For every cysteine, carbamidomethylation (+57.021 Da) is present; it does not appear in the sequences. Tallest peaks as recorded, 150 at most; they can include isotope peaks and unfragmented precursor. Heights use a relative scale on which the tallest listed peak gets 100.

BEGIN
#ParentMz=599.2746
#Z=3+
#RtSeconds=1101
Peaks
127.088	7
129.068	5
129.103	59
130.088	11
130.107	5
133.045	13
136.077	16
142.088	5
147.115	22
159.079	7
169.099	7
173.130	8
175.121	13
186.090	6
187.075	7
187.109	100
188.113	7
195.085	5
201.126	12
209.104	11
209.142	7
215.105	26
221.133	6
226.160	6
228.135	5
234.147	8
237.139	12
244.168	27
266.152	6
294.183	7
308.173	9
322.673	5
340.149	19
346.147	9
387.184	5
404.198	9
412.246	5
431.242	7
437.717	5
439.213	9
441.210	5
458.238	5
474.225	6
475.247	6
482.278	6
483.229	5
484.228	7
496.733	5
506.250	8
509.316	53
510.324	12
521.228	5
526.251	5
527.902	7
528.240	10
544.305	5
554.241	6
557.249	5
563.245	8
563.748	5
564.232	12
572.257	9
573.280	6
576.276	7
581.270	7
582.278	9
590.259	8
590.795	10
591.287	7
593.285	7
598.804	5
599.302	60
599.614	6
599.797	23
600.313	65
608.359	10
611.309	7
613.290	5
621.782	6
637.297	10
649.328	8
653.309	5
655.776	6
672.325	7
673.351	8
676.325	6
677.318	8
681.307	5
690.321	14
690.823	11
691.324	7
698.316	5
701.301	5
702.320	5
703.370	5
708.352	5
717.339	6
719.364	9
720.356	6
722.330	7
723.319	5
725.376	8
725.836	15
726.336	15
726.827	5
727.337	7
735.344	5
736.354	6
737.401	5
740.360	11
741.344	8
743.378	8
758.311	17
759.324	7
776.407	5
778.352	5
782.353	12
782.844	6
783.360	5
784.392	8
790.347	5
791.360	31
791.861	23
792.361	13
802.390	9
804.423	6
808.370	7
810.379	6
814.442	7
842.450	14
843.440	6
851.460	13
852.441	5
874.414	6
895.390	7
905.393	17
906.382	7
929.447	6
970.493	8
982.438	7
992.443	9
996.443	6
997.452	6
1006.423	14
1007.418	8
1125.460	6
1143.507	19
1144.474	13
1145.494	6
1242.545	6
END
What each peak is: 147.12 y1+ +K, 244.17 y2+ +P, 404.20 y3+ +C, 564.23 y4+ +C, 701.30 y5+ +H, 758.31 y6+ +G, 905.39 y7+ +F, 1006.42 y8+ +T, 1143.51 y9+ +H, 572.26 y9++, 1242.55 y10+ +V, 621.78 y10++, 690.32 y11++ +H, 725.84 y12++ +A, 484.23 y12+++, 791.36 y13++ +M, 527.90 y13+++, 215.11 b2+ +DV, 346.15 b3+ +M, 554.24 b5+ +AH, 653.31 b6+ +V, 129.10 y1-H2O+, 130.09 y1-NH3+, 1125.46 y9-H2O+, 563.25 y9-H2O++, 681.31 y11-H2O++, 782.35 y13-H2O++, 782.84 y13-NH3++, 187.11 a2+, 526.25 a5+, 308.17 internal-AHV, 340.15 internal-MAH, 439.21 internal-VMAH, 475.25 internal-HVHT, 133.05 imm C(cam), 130.11 y1-H2O+ isotope, 188.11 a2+ isotope, 528.24 y13+++ isotope, 563.75 y9-H2O++ isotope, 690.82 y11++ isotope, 691.32 y11++ 2nd isotope, 726.34 y12++ isotope, 791.86 y13++ isotope, 792.36 y13++ 2nd isotope, 1007.42 y8+ isotope
Putative IDs:
* DVMAHVHTFGHCCPK (99%)
Share of listed intensity explained: 42% | Backbone bonds with an ion: 13 of 14 | Source protein: Adenylosuccinate lyase (ADSL, P30566) | Position in protein: 87-101 | Species: Homo sapiens | Precursor neutral mass: 1794.802 Da | Termini: one end was not made by the enzyme

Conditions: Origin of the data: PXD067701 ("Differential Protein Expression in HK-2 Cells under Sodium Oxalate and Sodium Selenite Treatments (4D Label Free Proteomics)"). Biological source: Homo sapiens. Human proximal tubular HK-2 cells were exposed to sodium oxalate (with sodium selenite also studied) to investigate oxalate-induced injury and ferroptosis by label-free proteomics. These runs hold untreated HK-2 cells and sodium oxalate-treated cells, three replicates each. The sample: strain: HK-2; material: cells. Proteolysis: trypsin. The measurements used Q Exactive as the mass spectrometer and HCD for fragmentation.